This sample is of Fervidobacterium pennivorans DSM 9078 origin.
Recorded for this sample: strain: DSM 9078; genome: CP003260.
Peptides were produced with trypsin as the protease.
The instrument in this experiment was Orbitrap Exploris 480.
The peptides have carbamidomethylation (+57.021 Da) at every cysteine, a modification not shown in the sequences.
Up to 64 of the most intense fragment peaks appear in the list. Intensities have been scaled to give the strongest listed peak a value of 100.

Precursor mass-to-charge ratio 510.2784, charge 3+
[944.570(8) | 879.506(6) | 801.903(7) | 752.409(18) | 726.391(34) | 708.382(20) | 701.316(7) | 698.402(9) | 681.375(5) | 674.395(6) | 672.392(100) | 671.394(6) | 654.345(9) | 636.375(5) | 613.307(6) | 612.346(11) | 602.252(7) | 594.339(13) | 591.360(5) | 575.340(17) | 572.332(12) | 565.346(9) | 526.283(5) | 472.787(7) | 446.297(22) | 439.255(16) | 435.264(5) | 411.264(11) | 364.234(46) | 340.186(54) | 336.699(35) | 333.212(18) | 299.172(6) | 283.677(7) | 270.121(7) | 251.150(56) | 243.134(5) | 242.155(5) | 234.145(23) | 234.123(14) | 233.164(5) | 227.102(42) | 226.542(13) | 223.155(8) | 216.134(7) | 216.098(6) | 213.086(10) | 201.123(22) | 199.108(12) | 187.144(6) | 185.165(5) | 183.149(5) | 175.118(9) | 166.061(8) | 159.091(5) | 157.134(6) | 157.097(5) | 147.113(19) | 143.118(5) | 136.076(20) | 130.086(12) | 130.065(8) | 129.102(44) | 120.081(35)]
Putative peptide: LHLFTNMPELVSK
Confidence: 99%
Also possible: none
Molecular formula: C70H113N17O19S | Monoisotopic mass: 1527.8119 Da | Measured neutral mass: 1527.813 Da
Peak labels: 147.11 = y1+, 234.15 = y2+, 333.21 = y3+, 446.30 = y4+, 575.34 = y5+, 672.39 = y6+, 336.70 = y6++, 251.15 = b2+, 364.23 = b3+, 612.35 = b5+, 726.39 = b6+, 129.10 = y1-H2O+, 130.09 = y1-NH3+, 216.13 = y2-H2O+, 594.34 = b5-H2O+, 223.16 = a2+, 698.40 = a6+, 199.11 = int PE-CO, 216.10 = int TN, 227.10 = int PE, 243.13 = int EL, 340.19 = int PEL, 439.26 = int PELV, 526.28 = int PELVS, 120.08 = Imm-F